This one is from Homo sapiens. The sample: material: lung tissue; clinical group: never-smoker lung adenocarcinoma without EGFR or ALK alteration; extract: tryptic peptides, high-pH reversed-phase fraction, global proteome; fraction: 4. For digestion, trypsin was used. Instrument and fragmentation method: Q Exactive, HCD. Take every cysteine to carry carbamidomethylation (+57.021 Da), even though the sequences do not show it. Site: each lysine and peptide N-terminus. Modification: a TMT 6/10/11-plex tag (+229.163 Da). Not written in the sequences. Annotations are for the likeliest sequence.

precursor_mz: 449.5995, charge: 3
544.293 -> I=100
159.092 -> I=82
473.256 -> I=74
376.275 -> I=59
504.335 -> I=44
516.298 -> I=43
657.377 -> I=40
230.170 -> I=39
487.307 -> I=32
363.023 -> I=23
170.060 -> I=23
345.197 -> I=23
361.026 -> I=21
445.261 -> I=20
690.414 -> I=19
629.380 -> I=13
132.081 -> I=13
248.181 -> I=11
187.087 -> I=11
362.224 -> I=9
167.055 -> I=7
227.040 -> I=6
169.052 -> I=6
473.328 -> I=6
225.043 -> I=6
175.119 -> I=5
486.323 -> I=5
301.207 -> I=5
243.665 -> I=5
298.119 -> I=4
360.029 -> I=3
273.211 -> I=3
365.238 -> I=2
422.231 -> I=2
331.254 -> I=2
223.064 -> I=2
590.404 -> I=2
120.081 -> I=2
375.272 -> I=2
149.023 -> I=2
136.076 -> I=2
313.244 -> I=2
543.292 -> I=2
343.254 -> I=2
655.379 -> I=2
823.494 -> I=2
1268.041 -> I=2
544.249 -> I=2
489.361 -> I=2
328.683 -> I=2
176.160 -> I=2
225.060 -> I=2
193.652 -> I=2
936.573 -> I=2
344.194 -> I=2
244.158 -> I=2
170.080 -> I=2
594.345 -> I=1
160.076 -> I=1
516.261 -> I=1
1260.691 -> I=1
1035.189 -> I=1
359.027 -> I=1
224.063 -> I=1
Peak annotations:
159.092	immonium W
230.170	cleaved tag
244.158	y2-NH3++
345.197	b1
376.275	y1
445.261	a2
473.256	b2
486.323	y2-H2O
487.307	y2-NH3
504.335	y2
516.298	a3
544.293	b3
629.380	a4
657.377	b4
690.414	y3
Proposed peptide: DQALWQK - 99%
Elemental formula: C56[13C]8H101N13[15N]2O16
Calculated mass: 1345.7760 Da
Mass error: +0.5 ppm
From protein: Ectonucleoside triphosphate diphosphohydrolase 1 (ENTPD1, P49961)
Location: 259-265
Stretches of unproven order: none